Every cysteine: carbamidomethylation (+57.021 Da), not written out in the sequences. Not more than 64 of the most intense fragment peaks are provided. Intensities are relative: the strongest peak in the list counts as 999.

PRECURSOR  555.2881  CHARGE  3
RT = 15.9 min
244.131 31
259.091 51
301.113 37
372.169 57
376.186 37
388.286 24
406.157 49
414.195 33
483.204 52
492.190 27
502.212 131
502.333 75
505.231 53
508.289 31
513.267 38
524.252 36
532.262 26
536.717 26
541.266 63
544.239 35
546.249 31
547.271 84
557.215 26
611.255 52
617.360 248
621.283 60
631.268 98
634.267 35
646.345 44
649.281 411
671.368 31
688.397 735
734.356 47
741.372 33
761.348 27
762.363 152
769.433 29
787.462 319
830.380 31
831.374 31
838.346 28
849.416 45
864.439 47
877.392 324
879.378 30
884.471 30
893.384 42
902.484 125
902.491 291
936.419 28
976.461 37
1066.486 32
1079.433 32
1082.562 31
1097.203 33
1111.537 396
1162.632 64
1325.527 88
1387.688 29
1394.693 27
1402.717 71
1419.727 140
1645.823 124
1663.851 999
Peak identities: 388.286 -> y3+; 502.333 -> y4+; 617.360 -> y5+; 688.397 -> y6+; 787.462 -> y7+; 902.491 -> y8+; 508.289 -> y9++; 1162.632 -> y10+; 646.345 -> y11++; 244.131 -> b2+; 502.212 -> b4+; 649.281 -> b5+; 762.363 -> b6+; 877.392 -> b7+; 976.461 -> b8+; 524.252 -> b9++; 671.368 -> y6-NH3+; 1402.717 -> y12-H2O+; 631.268 -> b5-H2O+; 621.283 -> a5+; 1663.851 -> parent+; 259.091 -> internal EE; 301.113 -> internal ADN; 376.186 -> internal FLD; 406.157 -> internal EEF; 414.195 -> internal ADNL; 505.231 -> internal EFLD
Call: DKEEFLDVADNLKK [0.99]
Molecular formula: C73H118N18O26
Calculated monoisotopic mass: 1662.8465 Da
Intensity explained: 68%
Organism: Akkermansia muciniphila
Residues the ladder does not order: D1-K2, L12-K14

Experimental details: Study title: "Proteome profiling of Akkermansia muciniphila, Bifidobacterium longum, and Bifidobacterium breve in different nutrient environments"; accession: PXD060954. Taxonomy: Akkermansia muciniphila ATCC BAA-835. Sample conditions: strain: ATCC BAA-835; treatment: monoculture; medium: BHI base medium; material: cell pellet; time: 24 h. Enzymatic digestion was performed using trypsin. Recorded on timsTOF Pro.